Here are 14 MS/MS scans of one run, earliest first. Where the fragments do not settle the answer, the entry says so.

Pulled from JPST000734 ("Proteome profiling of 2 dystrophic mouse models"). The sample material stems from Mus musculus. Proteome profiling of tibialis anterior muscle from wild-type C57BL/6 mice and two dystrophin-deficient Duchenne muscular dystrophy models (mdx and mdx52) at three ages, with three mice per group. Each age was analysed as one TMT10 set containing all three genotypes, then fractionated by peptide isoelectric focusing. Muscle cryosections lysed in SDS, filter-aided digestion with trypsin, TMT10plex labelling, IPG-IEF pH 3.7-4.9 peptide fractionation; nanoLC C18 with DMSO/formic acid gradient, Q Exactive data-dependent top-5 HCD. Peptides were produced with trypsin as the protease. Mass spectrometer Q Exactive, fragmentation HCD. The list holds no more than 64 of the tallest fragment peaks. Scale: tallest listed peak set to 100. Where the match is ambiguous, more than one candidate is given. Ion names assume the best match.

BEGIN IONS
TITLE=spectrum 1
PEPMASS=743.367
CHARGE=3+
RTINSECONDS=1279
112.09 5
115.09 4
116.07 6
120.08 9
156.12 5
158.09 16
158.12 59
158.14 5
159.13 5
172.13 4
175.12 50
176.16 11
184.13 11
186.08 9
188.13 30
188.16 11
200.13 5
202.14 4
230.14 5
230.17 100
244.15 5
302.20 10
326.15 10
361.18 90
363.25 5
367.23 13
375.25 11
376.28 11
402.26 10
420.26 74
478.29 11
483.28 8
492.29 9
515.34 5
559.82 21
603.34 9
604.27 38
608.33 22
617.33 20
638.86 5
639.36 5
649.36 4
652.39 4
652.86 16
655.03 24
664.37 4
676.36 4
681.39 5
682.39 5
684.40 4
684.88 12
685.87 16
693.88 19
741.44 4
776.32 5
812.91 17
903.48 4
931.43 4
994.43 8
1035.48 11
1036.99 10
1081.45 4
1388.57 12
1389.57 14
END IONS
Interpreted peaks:
112.09  imm(R-NH3)
120.08  imm(F)
158.09  y1-NH3
175.12  y1
230.17  intact tag
361.18  y3
367.23  b1
420.26  b3++
483.28  b5-H2O++
492.29  b5++
604.27  y5
608.33  b7-H2O++
617.33  b7++
652.86  b8++
776.32  y7
994.43  y9
1081.45  y10
1388.57  y13
1389.57  y13 isotope
Top candidate: (+229.16)-HK(+229.16)DGSYSAFGDQN(+0.98)GER as its M+1 isotope (55%)

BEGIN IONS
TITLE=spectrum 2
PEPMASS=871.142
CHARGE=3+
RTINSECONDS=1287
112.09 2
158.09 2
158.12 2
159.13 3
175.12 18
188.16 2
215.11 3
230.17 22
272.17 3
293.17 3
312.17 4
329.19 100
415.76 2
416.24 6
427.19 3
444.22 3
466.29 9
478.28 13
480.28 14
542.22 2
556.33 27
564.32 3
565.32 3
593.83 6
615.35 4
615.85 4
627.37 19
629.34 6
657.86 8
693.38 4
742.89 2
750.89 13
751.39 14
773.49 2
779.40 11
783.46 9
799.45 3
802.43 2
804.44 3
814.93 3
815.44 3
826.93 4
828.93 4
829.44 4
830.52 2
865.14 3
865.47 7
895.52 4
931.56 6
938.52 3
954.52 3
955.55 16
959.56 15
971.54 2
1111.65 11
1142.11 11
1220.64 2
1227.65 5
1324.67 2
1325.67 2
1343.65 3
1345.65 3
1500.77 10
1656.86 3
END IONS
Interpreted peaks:
112.09  imm(R-NH3)
158.09  y1-NH3
175.12  y1
230.17  intact tag
272.17  y2
312.17  y3-NH3
329.19  y3
415.76  b4++
416.24  b2
427.19  y4-NH3
444.22  y4
478.28  y7++
480.28  b5++
556.33  y9++
565.32  b7++
593.83  b8++
627.37  internal-PGK(+229.16)D
629.34  b9++
657.86  b10++
693.38  b11++
750.89  b12++
751.39  b12++ isotope
773.49  b3
779.40  b13++
826.93  y16++
828.93  b14++
829.44  b14++ isotope
830.52  b4
865.14  prec-H2O+++
865.47  prec-NH3+++
931.56  a5
938.52  y7-NH3
955.55  y7
959.56  b5
1111.65  y9
1142.11  b18++
1500.77  b12
1656.86  b14
Top candidate: (+229.16)-GEK(+229.16)GEP(+15.99)GGAGADGVPGK(+229.16)DGPR (75%)

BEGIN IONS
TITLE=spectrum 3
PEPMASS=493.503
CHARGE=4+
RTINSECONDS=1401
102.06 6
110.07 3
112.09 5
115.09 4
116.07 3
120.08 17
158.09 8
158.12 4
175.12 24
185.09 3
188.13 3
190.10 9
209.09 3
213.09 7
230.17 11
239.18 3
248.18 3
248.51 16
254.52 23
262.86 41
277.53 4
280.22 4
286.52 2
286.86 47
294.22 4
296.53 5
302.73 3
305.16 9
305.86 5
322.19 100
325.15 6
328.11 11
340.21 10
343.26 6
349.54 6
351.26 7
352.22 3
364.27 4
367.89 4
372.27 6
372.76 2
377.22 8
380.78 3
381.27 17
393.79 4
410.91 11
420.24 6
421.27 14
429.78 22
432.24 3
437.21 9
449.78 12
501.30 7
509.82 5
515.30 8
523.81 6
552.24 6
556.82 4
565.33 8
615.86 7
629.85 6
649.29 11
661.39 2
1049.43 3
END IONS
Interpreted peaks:
102.06  imm(E)
112.09  imm(R-NH3)
120.08  imm(F)
158.09  y1-NH3
175.12  y1
185.09  internal-PD-CO
213.09  internal-PD
230.17  intact tag
248.51  b2+++
286.86  b3+++
294.22  b1++
305.16  y2-NH3
305.86  b4+++
322.19  y2
325.15  y5++
328.11  internal-PDD
349.54  b5+++
372.27  b2++
421.27  b3-NH3++
429.78  b3++
437.21  y3
449.78  b4-NH3++
515.30  b5-NH3++
523.81  b5++
552.24  y4
649.29  y5
1049.43  y9-CH4SO
Top candidate: (+229.16)-K(+229.16)RN(+0.98)GMM(+15.99)EPDDFR (95%)
Theoretical neutral mass: 1969.9756 Da
Taxon: Mus musculus

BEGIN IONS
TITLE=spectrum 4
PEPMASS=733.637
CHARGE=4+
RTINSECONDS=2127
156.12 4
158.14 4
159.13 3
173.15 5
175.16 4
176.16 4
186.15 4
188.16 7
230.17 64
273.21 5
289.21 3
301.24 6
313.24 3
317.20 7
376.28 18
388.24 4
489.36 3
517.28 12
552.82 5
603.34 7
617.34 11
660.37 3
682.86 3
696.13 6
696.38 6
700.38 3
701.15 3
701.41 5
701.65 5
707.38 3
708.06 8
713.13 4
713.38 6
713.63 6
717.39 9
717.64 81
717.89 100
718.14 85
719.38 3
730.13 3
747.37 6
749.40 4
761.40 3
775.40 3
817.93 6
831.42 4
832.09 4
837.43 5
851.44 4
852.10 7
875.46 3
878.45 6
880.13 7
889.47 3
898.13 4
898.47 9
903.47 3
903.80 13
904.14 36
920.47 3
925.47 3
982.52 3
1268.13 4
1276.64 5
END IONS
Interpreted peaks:
230.17  intact tag
289.21  a1
317.20  b1
376.28  y1
388.24  b2
517.28  b3
552.82  b6++
617.34  b7++
682.86  b8++
717.64  prec-CH4SO++++
717.89  prec-CH4SO++++ isotope
718.14  prec-CH4SO++++ 2nd isotope
719.38  a5
747.37  b5
749.40  y4
775.40  b10++
878.45  y5
Top candidate: (+229.16)-SAETEK(+229.16)EMANM(+15.99)K(+229.16)ED(-18.01)FEK(+229.16) (30%); or (+229.16)-SAETEK(+229.16)EMANM(+15.99)K(+229.16)EDFE(-18.01)K(+229.16) (5%)

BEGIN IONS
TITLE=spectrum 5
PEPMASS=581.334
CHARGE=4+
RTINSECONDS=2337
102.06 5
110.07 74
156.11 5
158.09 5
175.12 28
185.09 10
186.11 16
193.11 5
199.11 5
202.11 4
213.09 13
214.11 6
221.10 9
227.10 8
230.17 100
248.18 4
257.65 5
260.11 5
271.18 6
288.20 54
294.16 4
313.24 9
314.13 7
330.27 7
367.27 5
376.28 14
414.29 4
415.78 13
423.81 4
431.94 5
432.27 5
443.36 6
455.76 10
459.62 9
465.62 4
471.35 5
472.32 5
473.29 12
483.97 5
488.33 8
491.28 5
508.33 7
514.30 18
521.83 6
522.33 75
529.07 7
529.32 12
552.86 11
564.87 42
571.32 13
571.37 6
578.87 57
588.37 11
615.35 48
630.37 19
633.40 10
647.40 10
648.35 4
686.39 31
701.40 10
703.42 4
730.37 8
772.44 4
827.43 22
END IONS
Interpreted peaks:
102.06  imm(E)
110.07  imm(H)
158.09  y1-NH3
175.12  y1
185.09  internal-PD-CO
199.11  internal-TP
213.09  internal-PD
227.10  internal-PE
230.17  intact tag
257.65  y4++
271.18  y2-NH3
288.20  y2
314.13  internal-TPD
431.94  b6+++
432.27  b6+++ isotope
443.36  internal-K(+229.16)I-CO
465.62  b7+++
471.35  internal-K(+229.16)I
473.29  internal-DK(+229.16)
514.30  y4
522.33  b4++
571.37  b2
578.87  b5++
615.35  y5
647.40  b6++
686.39  b3
701.40  internal-K(+100.02)DK(+229.16)
730.37  y6
827.43  y7
Top candidate: (+229.16)-LK(+100.02)DK(+229.16)IHTTPDTPEIR (85%)
Theoretical neutral mass: 2321.2997 Da
Taxon: Mus musculus

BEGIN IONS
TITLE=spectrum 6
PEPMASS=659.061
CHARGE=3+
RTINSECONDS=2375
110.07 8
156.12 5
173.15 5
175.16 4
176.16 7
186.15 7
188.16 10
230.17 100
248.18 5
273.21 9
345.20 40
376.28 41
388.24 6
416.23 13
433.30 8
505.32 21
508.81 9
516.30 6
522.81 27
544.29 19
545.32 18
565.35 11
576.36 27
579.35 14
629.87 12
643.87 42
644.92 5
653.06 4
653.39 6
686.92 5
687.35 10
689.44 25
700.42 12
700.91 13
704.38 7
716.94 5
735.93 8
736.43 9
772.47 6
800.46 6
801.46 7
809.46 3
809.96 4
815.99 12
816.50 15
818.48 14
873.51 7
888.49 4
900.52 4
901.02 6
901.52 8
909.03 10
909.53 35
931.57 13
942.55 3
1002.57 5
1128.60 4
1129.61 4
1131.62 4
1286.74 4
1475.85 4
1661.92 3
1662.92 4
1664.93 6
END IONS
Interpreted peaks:
230.17  intact tag
345.20  b1
376.28  y1
388.24  a2
416.23  b2
505.32  y2
516.30  a3
522.81  b5++
544.29  b3
576.36  y3
579.35  b6++
643.87  b7++
644.92  y7++
653.06  prec-H2O+++
653.39  prec-NH3+++
687.35  b4
689.44  y4
700.42  b8++
700.91  b8++ isotope
735.93  b9++
736.43  b9++ isotope
800.46  b10++
801.46  y5-NH3
815.99  y10++
816.50  y10++ isotope
818.48  y5
931.57  y6
1286.74  b7
Top candidate: (+229.16)-DAQE(+14.02)K(+229.16)LELAEK(+229.16) (90%)
Theoretical neutral mass: 1974.1606 Da

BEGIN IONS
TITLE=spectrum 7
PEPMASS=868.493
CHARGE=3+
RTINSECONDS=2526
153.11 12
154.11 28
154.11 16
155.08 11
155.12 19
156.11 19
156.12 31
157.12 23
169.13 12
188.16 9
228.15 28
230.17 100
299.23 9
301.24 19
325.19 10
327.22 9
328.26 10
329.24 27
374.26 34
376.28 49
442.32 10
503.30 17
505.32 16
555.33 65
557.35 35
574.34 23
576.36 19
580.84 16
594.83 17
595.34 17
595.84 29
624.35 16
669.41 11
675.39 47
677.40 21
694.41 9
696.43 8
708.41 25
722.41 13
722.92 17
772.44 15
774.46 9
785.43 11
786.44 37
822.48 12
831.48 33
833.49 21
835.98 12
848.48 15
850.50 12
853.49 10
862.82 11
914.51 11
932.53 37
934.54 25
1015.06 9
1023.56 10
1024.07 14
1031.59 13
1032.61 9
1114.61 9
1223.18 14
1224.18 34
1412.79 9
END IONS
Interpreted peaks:
230.17  intact tag
301.24  a1
329.24  b1
376.28  y1
442.32  b2
505.32  y2
557.35  b3
574.34  y3
595.84  b9++
624.35  b10++
675.39  y4
696.43  b4-NH3
774.46  y5
850.50  b6-NH3
862.82  prec-NH3+++
Top candidate: (+229.16)-VLDRPGPPEGPLAVSDVTS(-18.01)EK(+229.16) (85%)
Theoretical neutral mass: 2602.4372 Da
Taxon: Mus musculus

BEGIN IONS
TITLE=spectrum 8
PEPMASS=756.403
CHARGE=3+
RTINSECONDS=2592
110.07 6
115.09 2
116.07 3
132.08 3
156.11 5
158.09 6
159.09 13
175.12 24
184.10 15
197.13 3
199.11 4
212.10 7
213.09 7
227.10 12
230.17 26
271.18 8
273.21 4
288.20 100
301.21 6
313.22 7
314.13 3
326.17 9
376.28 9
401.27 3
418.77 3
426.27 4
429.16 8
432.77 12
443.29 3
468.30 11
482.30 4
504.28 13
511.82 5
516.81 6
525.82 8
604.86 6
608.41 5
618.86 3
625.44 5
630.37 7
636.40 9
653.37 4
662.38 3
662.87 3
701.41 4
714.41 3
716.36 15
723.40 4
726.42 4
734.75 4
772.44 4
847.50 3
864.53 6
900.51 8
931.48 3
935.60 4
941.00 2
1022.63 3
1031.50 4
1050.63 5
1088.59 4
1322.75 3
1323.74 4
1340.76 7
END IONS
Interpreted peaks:
158.09  y1-NH3
159.09  imm(W)
175.12  y1
212.10  internal-PN
213.09  internal-PD
230.17  intact tag
271.18  y2-NH3
288.20  y2
314.13  internal-PDT
326.17  internal-K(+100.02)P
426.27  b2-NH3
429.16  internal-PDTD
432.77  b6++
443.29  b2
482.30  b7++
504.28  y4
516.81  b8-H2O++
525.82  b8++
618.86  b9++
636.40  b4-NH3
653.37  b10-H2O++
662.38  b10++
662.87  b10++ isotope
716.36  y6
847.50  b6-NH3
864.53  b6
1022.63  a8
1031.50  y8
1050.63  b8
1323.74  b10
Top candidate: (+229.16)-GRPIPNVSWSK(+100.02)PDTDLR (90%)
Theoretical neutral mass: 2266.1909 Da
Taxon: Mus musculus

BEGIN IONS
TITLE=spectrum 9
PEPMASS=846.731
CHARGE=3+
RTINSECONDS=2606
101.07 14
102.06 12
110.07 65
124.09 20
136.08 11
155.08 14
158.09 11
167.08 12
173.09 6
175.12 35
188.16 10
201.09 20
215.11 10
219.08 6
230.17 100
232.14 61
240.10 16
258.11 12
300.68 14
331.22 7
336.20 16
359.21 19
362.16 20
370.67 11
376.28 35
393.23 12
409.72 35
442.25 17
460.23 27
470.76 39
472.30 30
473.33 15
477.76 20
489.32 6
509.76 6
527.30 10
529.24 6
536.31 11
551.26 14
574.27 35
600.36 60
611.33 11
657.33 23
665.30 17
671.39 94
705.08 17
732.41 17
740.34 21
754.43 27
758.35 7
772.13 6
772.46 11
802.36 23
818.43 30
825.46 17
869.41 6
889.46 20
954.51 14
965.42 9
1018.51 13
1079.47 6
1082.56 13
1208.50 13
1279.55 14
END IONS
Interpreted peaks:
101.07  imm(Q)
102.06  imm(E)
110.07  imm(H)
136.08  imm(Y)
158.09  y1-NH3
173.09  internal-AE-CO
175.12  y1
201.09  internal-AE
215.11  y2-NH3
219.08  internal-AM(+15.99)
230.17  intact tag
232.14  y2
240.10  internal-EQ-H2O
258.11  internal-EQ
331.22  a1
359.21  b1
460.23  internal-LQAM(+15.99)
472.30  b2
551.26  y4
600.36  b3
665.30  y5
671.39  b4
754.43  b5-CH4SO
802.36  y6
818.43  b5
825.46  b6-CH4SO
889.46  b6
954.51  b7-CH4SO
965.42  y7
1018.51  b7
1079.47  y8
1208.50  y9
1279.55  y10
Top candidate: (+229.16)-ELQAM(+15.99)AEQLAENYHNTW(+31.99)GR (90%)
Theoretical neutral mass: 2537.1808 Da
Taxon: Mus musculus

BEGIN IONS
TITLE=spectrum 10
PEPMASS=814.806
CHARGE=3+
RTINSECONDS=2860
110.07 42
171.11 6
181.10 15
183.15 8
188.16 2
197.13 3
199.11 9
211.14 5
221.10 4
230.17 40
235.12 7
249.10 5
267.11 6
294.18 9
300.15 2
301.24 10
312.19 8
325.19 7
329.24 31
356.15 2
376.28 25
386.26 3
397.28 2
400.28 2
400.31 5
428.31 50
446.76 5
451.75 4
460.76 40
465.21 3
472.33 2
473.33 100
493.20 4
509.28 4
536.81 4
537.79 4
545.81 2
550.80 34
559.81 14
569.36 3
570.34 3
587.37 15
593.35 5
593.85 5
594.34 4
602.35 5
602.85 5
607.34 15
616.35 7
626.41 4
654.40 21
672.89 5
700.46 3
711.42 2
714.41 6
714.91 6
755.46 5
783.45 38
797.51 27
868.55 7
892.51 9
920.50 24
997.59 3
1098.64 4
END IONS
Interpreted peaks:
110.07  imm(H)
171.11  internal-PT-CO
181.10  internal-PT-H2O
183.15  internal-PL-CO
199.11  internal-PT
211.14  internal-PL
230.17  intact tag
235.12  internal-HP
294.18  internal-PTL-H2O
301.24  a1
312.19  internal-PTL
325.19  internal-PLN
329.24  b1
376.28  y1
400.28  b2
451.75  b6-H2O++
460.76  b6++
473.33  y2
509.28  b7++
550.80  b8-H2O++
559.81  b8++
569.36  y3-H2O
570.34  y3-NH3
587.37  y3
607.34  b9-H2O++
616.35  b9++
672.89  b10++
700.46  y4
714.41  b11-H2O++
714.91  b11-H2O++ isotope
783.45  b5
797.51  y5
868.55  y6
892.51  a6
920.50  b6
997.59  y7
1098.64  y8
Top candidate: (+229.16)-VAPE(+14.02)E(+14.02)HPTLLTEAPLNPK(+229.16) (90%)
Theoretical neutral mass: 2441.3936 Da

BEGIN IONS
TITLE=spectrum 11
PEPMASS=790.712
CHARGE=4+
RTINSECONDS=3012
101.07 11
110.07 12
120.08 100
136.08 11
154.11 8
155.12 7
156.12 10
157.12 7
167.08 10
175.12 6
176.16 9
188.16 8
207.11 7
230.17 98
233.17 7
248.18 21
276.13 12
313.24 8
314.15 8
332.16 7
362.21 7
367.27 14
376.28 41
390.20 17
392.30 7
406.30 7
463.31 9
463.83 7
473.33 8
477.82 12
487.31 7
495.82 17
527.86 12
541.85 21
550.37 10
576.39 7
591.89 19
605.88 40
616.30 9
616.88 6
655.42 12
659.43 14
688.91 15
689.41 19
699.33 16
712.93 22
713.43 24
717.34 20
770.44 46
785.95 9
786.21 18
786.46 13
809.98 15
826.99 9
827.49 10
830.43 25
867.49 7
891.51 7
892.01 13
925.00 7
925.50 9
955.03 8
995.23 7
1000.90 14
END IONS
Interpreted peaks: none
Top candidate: unidentified

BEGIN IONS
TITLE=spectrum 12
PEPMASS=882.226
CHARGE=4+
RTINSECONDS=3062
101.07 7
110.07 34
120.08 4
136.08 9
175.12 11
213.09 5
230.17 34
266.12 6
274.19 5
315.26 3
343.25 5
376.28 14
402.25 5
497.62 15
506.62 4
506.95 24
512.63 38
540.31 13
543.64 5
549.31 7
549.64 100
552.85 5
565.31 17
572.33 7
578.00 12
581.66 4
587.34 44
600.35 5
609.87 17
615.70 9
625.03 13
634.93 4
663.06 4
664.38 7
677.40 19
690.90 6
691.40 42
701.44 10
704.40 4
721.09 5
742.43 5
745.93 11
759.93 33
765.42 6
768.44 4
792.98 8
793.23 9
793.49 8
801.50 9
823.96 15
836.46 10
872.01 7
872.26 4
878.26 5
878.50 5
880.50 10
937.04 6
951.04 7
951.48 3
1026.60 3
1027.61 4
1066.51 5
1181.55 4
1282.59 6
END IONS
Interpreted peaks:
101.07  imm(Q)
110.07  imm(H)
120.08  imm(F)
136.08  imm(Y)
175.12  y1
230.17  intact tag
266.12  internal-HQ
274.19  y2
315.26  a1
343.25  b1
402.25  y3
506.95  b9+++
549.64  b10+++
552.85  b5++
565.31  y4
587.34  b11+++
600.35  b3
609.87  b7++
625.03  b12+++
664.38  y5
691.40  b8++
759.93  b9++
765.42  y6
823.96  b10++
836.46  y7
880.50  b11++
937.04  b12++
951.48  y8
1066.51  y9
1181.55  y10
1282.59  y11
Top candidate: (+229.16)-IQEFK(+229.16)GGYHQLIIASVTDDDATVYQVR as its M+1 isotope (99%)
Theoretical neutral mass: 3523.8717 Da
Taxon: Mus musculus

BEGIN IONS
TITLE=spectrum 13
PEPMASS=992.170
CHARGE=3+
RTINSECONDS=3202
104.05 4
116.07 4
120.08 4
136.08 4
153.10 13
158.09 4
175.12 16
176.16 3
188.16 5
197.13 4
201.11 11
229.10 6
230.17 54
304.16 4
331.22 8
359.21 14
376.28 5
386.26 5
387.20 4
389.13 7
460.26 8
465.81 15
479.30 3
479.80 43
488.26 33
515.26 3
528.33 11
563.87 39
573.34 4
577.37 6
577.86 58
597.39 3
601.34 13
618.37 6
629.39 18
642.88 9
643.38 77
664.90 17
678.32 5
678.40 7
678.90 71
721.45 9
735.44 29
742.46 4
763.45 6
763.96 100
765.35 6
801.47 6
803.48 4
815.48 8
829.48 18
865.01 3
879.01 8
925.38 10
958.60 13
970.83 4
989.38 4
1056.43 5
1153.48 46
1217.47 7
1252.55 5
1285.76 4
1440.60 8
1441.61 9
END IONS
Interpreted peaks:
104.05  imm(M)
136.08  imm(Y)
158.09  y1-NH3
175.12  y1
197.13  internal-PV
201.11  internal-PM-CO
229.10  internal-PM
230.17  intact tag
304.16  y2
331.22  a1
359.21  b1
387.20  y3-CH4SO
389.13  internal-PMC(+57.02)
460.26  a2
479.80  b4++
488.26  b2
515.26  y4-CH4SO
528.33  b5++
573.34  a3
577.86  b6++
601.34  b3
643.38  b7++
678.32  y5-CH4SO
678.90  b8++
735.44  b9++
763.96  b10++
765.35  y6-CH4SO
829.48  b11++
879.01  b12++
925.38  y7-CH4SO
958.60  b4
989.38  y7
1056.43  y8-CH4SO
1153.48  y9-CH4SO
1217.47  y9
1252.55  y10-CH4SO
1285.76  b7
1440.60  y12-CH4SO
1441.61  y12-CH4SO isotope
Top candidate: (+229.16)-EEIK(+229.16)PVMALGMVPMC(+57.02)SYQM(+15.99)ER as its M+1 isotope (85%); or (+229.16)-EEIK(+229.16)PVMALGMVPM(+15.99)C(+57.02)SYQMER as its M+1 isotope (10%)
Theoretical neutral mass: 2972.4708 Da
Taxon: Mus musculus

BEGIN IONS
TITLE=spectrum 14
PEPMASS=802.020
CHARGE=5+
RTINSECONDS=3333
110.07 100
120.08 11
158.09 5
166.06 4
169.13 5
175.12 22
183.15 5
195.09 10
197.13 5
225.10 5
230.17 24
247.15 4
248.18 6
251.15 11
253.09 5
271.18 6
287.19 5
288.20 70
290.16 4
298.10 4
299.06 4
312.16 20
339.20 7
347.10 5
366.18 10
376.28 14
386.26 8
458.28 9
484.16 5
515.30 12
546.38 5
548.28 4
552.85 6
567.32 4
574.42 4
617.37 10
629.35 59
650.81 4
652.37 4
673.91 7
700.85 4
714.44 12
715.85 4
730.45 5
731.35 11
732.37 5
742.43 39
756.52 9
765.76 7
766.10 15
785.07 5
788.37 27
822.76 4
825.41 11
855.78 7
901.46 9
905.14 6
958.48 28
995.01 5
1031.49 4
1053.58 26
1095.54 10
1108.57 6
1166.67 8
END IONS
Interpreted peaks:
110.07  imm(H)
120.08  imm(F)
158.09  y1-NH3
169.13  internal-PV-CO
175.12  y1
195.09  internal-HG
197.13  internal-PV
225.10  internal-DH-CO
230.17  intact tag
247.15  internal-VF
251.15  internal-IH
253.09  internal-DH
271.18  y2-NH3
287.19  b1
288.20  y2
298.10  internal-HC(+57.02)
312.16  internal-PVD
339.20  internal-PLQ
347.10  internal-C(+57.02)GE
366.18  y6++
386.26  b2
484.16  internal-HC(+57.02)GE
515.30  b3
548.28  y10++
567.32  internal-PLQID
629.35  b4
652.37  b10++
714.44  a5
731.35  y6
742.43  b5
785.07  b19+++
788.37  y7
822.76  b20+++
825.41  b13++
855.78  b21+++
901.46  y8
958.48  y9
1053.58  b8
1095.54  y10
1108.57  b18++
1166.67  b9
Top candidate: (+229.16)-GVENIPVDIHC(+57.02)GEPLQIDHLVFVVHGIGPAC(+57.02)DLR as its M+1 isotope (95%)
Theoretical neutral mass: 4004.0604 Da
Taxon: Mus musculus